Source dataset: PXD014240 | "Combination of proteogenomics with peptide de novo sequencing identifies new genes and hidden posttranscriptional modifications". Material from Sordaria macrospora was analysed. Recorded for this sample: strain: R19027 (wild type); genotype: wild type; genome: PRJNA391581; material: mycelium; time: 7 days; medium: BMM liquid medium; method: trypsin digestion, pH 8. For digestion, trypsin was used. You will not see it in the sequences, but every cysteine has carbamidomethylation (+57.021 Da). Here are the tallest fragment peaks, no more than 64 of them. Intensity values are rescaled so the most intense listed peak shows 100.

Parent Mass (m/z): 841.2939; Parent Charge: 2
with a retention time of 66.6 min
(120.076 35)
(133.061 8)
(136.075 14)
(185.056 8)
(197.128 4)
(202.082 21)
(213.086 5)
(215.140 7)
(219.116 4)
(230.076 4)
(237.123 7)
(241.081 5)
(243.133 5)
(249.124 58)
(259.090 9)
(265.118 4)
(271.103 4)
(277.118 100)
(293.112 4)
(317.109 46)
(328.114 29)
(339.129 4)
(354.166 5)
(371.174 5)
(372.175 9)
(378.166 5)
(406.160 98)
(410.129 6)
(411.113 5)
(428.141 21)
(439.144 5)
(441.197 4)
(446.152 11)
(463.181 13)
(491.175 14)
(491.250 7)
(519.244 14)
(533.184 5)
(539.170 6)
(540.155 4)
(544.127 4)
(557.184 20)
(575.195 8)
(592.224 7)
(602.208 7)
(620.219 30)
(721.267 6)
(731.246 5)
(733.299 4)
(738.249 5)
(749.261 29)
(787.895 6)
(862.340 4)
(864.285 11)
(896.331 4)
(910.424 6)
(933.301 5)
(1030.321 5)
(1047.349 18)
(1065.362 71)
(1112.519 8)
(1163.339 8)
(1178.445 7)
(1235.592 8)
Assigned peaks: 133.06 [y1 +N] | 544.13 [y4 +EDS[Phospho]] | 1163.34 [y9] | 277.12 [b2 +FE] | 406.16 [b3 +E] | 519.24 [b4 +L] | 202.08 [y2-H3PO4] | 317.11 [y3-H3PO4] | 446.15 [y4-H3PO4] | 575.20 [y5-H3PO4] | 738.25 [y6-H3PO4] | 1065.36 [y9-H3PO4] | 1178.45 [y10-H3PO4] | 249.12 [a2] | 378.17 [a3] | 491.25 [a4] | 213.09 [int(PD)] | 215.14 [int(EL-CO)] | 241.08 [int(EE-H2O)] | 243.13 [int(EL)] | 259.09 [int(EE)] | 265.12 [int(YE-CO)] | 293.11 [int(YE)] | 328.11 [int(PDD)] | 354.17 [int(EEL-H2O)] | 372.18 [int(EEL)] | 441.20 [int(LPDD)] | 491.18 [int(PDDY)] | 620.22 [int(PDDYE)] | 749.26 [int(PDDYEE)] | 136.08 [imm. Y]
Candidate sequences:
1) FEELPDDYEEDS[Phospho]N: 98%
Mods: phosphorylation on S12 | Molecular formula: C68H93N14O34P | Theoretical neutral mass: 1680.5716 Da | Error: +1.0 ppm | Explained intensity: 71% | Residues the ladder does not order: F1-E2, P5-E9, E10-S12